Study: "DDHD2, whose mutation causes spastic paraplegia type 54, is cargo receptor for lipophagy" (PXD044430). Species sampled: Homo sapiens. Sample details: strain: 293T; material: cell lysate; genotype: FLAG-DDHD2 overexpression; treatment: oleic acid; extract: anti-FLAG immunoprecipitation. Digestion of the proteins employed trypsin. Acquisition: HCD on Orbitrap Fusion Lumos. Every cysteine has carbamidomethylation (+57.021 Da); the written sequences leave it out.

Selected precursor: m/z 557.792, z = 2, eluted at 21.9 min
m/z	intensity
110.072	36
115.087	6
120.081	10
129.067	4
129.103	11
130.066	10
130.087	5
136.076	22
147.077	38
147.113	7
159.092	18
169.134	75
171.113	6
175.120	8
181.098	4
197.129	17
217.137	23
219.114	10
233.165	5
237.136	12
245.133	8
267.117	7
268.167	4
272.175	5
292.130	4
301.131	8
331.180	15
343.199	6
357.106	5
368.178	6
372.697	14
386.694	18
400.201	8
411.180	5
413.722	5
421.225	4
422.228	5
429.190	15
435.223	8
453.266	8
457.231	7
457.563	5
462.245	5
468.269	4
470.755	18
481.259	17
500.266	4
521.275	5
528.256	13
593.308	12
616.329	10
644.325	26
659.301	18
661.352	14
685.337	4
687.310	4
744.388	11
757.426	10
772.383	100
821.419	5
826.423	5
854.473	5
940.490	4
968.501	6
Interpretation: LMVHYQPVAG [almost certain, 99%]
Formula: C51H79N13O13S
Calculated monoisotopic mass: 1113.5641 Da
Intensity explained: 48%
Bonds covered: 6 of 9
Taxon: Homo sapiens
Precursor neutral mass: 1113.569 Da
Peptide ends: one end was not made by the enzyme
Annotation: {"147.077": "y_2", "343.199": "y_4", "245.133": "b_2", "481.259": "b_4", "644.325": "b_5", "772.383": "b_6", "386.694": "b_6^2", "435.223": "b_7^2", "968.501": "b_8", "129.067": "y_2-18", "217.137": "a_2", "453.266": "a_4", "616.329": "a_5", "744.388": "a_6", "268.167": "internal PVA", "368.178": "internal MVH", "400.201": "internal VHY", "429.190": "internal HYQ", "528.256": "internal VHYQ", "110.072": "imm H", "136.076": "imm Y"}